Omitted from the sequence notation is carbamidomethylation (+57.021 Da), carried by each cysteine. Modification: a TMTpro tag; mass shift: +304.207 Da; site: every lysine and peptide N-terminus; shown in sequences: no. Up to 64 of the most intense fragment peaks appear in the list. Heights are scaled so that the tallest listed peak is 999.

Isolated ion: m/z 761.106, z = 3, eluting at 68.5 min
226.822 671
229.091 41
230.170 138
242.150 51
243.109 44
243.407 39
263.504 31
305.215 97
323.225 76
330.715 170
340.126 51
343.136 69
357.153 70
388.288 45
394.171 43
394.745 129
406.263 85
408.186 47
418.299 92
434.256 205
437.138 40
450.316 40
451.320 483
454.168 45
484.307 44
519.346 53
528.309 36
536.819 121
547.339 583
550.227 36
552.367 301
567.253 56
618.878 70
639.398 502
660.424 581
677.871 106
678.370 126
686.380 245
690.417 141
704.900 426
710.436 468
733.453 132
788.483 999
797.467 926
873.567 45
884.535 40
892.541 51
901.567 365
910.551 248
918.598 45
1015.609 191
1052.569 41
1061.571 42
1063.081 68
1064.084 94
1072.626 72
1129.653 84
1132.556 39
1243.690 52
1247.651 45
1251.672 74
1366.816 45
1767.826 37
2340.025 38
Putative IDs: {"EILQINGGNQLSASTK": "99%"}
Matched intensity: 64%
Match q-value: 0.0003
Species: Bdellovibrio bacteriovorus
Measured neutral mass: 2280.296 Da
Ion assignments:
- int(NGG), 229.091
- int(LQ), 242.150
- int(NQ), 243.109
- tag ion, 305.215
- int(NGGN), 343.136
- int(GGNQ), 357.153
- a1, 406.263
- b1, 434.256
- y1, 451.320
- a2, 519.346
- b2, 547.339
- y2, 552.367
- y3, 639.398
- b3, 660.424
- y4, 710.436
- b4, 788.483
- y5, 797.467
- a5, 873.567
- b5-NH3, 884.535
- y6-H2O, 892.541
- b5, 901.567
- y6, 910.551
- b6, 1015.609
- b7, 1072.626
- b8, 1129.653
- b9, 1243.690

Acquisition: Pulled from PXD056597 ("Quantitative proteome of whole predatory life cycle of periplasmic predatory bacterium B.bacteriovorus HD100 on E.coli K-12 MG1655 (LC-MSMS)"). The material is from Bdellovibrio bacteriovorus HD100. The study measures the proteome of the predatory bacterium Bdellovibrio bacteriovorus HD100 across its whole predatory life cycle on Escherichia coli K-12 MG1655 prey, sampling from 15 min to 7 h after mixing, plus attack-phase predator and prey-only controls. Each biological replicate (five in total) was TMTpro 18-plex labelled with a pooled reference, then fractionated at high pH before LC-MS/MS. Sample conditions: strain: HD100 and K-12 MG1655; material: cell pellet; genotype: wild type; medium: Ca/HEPES buffer. Proteolytic enzyme: trypsin. The peptides were measured on Orbitrap Fusion Lumos.